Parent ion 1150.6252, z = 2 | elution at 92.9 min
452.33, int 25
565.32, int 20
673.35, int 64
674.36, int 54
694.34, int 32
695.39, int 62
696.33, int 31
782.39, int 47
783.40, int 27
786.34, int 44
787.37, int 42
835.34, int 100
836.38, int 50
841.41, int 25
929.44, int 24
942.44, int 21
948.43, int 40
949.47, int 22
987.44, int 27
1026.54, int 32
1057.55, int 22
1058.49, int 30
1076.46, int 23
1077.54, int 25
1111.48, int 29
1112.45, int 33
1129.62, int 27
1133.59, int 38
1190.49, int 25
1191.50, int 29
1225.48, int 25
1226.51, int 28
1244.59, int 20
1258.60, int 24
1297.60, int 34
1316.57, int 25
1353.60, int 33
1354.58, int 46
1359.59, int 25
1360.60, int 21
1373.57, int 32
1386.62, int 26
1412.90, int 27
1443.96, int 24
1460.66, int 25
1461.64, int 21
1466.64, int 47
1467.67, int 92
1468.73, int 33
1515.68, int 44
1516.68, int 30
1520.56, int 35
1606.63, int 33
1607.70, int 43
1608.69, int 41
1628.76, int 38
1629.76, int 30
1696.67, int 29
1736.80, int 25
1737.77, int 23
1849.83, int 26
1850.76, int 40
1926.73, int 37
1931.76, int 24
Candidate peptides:
1. (tmtpro)-FLEFTTLSAAELPGSSAVR (prob. 90%)
Modified residues: a TMTpro tag on the N-terminus | Formula: C98[13C]7H167N23[15N]2O32 | Calculated monoisotopic mass: 2299.2385 Da | Precursor mass error: -1.1 ppm | Explained intensity: 14% | Protein's organism: Homo sapiens | Stretches of unproven order: T6-S8, A9-E11, P13-R19
Interpreted peaks:
452.33, int 25 b1
565.32, int 20 b2
673.35, int 64 y7
674.36, int 54 ?
694.34, int 32 b3
695.39, int 62 ?
696.33, int 31 ?
782.39, int 47 ?
783.40, int 27 ?
786.34, int 44 y8
787.37, int 42 ?
835.34, int 100 ?
836.38, int 50 ?
841.41, int 25 b4
929.44, int 24 ?
942.44, int 21 b5
948.43, int 40 ?
949.47, int 22 ?
987.44, int 27 ?
1026.54, int 32 ?
1057.55, int 22 y11
1058.49, int 30 ?
1076.46, int 23 ?
1077.54, int 25 ?
1111.48, int 29 ?
1112.45, int 33 ?
1129.62, int 27 ?
1133.59, int 38 ?
1190.49, int 25 ?
1191.50, int 29 ?
1225.48, int 25 b8-H2O
1226.51, int 28 ?
1244.59, int 20 ?
1258.60, int 24 ?
1297.60, int 34 ?
1316.57, int 25 ?
1353.60, int 33 ?
1354.58, int 46 ?
1359.59, int 25 ?
1360.60, int 21 ?
1373.57, int 32 ?
1386.62, int 26 ?
1412.90, int 27 ?
1443.96, int 24 ?
1460.66, int 25 ?
1461.64, int 21 ?
1466.64, int 47 ?
1467.67, int 92 ?
1468.73, int 33 ?
1515.68, int 44 ?
1516.68, int 30 ?
1520.56, int 35 ?
1606.63, int 33 y16
1607.70, int 43 ?
1608.69, int 41 ?
1628.76, int 38 ?
1629.76, int 30 ?
1696.67, int 29 ?
1736.80, int 25 ?
1737.77, int 23 ?
1849.83, int 26 ?
1850.76, int 40 ?
1926.73, int 37 ?
1931.76, int 24 ?

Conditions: Sample: Homo sapiens. The sample: material: retina (macular punch inferior to fovea); mixed in multiplex: post-mortem interval 12 h and 18 h, 7 donors; fraction: high pH fraction 31% acetonitrile. Digestion was done with trypsin. Data were collected with CID fragmentation on Orbitrap Eclipse. Fragment masses are of low resolution, good to about 0.5 m/z.